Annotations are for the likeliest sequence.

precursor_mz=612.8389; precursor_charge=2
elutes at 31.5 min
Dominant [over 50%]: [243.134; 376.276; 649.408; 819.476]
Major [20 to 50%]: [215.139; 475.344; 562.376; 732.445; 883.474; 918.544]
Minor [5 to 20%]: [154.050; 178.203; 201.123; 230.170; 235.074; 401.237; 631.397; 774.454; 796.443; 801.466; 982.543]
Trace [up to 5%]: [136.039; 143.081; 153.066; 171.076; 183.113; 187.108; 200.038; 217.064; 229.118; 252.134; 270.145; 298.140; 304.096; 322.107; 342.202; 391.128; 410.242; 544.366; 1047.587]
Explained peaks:
mz,ion
187.108,int. VS
201.123,int. EV-CO
215.139,a2
217.064,int. SM[Oxidation]-H2O
229.118,int. EV
230.170,intact tag
235.074,int. SM[Oxidation]
243.134,b2
304.096,int. SM[Oxidation]S-H2O
322.107,int. SM[Oxidation]S
342.202,b3
376.276,y1
475.344,y2
544.366,y3-H2O
562.376,y3
631.397,y4-H2O
649.408,y4
732.445,y5-CH4SO
796.443,y5
819.476,y6-CH4SO
883.474,y6
918.544,y7-CH4SO
982.543,y7
1047.587,y8-CH4SO
Hits: {"IEVSM[Oxidation]SSVK[TMT6plex]": "very strong"}
Modifications: oxidation on M5 and a TMT 6/10/11-plex tag on K9
Calculated monoisotopic mass: 1223.6634 Da
Backbone bonds with an ion: 7 of 8
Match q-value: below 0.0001
Protein: Galectin-3-binding protein (Lgals3bp, Q07797)
Position in protein: 217-225
Species: Mus musculus
Observed mass: 1223.663 Da

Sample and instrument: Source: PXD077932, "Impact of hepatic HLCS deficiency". organism=Mus musculus. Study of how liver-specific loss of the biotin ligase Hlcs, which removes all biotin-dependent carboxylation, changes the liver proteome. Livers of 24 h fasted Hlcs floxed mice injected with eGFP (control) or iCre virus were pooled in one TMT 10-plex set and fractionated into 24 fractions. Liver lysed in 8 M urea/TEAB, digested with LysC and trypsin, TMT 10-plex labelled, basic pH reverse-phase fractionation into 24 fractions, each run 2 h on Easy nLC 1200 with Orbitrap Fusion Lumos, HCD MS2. Conditions of this sample: run type: fraction series; material: liver; genotype: Hlcs floxed; time: 24 h fasted; tmt mix: eGFP-injected control and iCre-injected Hlcs liver knockout; fraction: 24. For digestion, trypsin was used. Which instrument and fragmentation? Orbitrap Fusion Lumos and HCD.